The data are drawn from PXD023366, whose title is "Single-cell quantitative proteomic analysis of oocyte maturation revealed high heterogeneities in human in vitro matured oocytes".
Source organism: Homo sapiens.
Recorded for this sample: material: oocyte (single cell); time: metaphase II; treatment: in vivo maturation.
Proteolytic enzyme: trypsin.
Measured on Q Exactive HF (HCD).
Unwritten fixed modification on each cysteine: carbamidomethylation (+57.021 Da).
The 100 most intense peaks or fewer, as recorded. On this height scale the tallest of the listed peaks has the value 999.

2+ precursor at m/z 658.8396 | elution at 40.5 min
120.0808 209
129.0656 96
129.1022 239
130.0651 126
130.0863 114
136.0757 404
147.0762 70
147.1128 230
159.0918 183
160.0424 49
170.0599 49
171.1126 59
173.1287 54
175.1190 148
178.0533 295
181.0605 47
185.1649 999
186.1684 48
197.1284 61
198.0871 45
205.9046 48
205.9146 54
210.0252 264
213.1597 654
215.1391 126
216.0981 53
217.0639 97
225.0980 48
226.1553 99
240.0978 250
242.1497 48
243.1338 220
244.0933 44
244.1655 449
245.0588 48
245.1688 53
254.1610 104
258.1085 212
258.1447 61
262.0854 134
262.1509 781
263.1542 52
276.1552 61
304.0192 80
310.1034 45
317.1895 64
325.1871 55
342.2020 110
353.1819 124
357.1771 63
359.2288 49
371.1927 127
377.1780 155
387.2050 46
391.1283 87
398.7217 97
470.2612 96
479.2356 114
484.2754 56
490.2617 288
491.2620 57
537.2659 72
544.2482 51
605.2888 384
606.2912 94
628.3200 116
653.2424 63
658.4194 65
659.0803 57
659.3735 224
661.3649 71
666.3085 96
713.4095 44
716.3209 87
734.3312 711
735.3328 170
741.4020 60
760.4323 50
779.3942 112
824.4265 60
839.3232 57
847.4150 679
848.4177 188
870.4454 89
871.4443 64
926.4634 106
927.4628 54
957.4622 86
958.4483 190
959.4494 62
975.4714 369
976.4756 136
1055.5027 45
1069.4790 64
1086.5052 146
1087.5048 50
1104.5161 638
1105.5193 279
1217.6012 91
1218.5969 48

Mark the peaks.
185.1649 a2, 262.1509 y2, 734.3312 y6, 847.4150 y7, 213.1597 b2, 1104.5161 y9, 605.2888 y5, 975.4714 y8, 490.2617 y4, 1105.5193 y9 isotope, 240.0978 internal EQ-H2O, 243.1338 internal LE, 258.1085 internal EQ, 958.4483 y8-NH3, 848.4177 y7 isotope, 735.3328 y6 isotope, 377.1780 y3, 175.1190 y1, 1086.5052 y9-H2O, 976.4756 y8 isotope, 371.1927 internal LEQ, 215.1391 internal LE-CO, 353.1819 internal LEQ-H2O, 479.2356 y8-H2O++, 342.2020 b3, 470.2612 b4, 606.2912 y5 isotope, 1217.6012 y10, 716.3209 y6-H2O, 957.4622 y8-H2O, 959.4494 y8-NH3 isotope, 491.2620 y4 isotope, 484.2754 internal LEQL, 263.1542 y2 isotope, 544.2482 y9-NH3++, 1087.5048 y9-H2O isotope, 242.1497 internal QL, 186.1684 a2 isotope, 1218.5969 y10 isotope

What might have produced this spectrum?
VLEQLEDLDSR, confident, 99%
Looks chimeric with: M(ox)NEFLENFEK (2+, m/z 658.80): 147.1128 y1, 262.0854 b2, 276.1552 y2, 391.1283 b3, 537.2659 y4, 666.3085 y5, 779.3942 y6, 926.4634 y7, 1055.5027 y8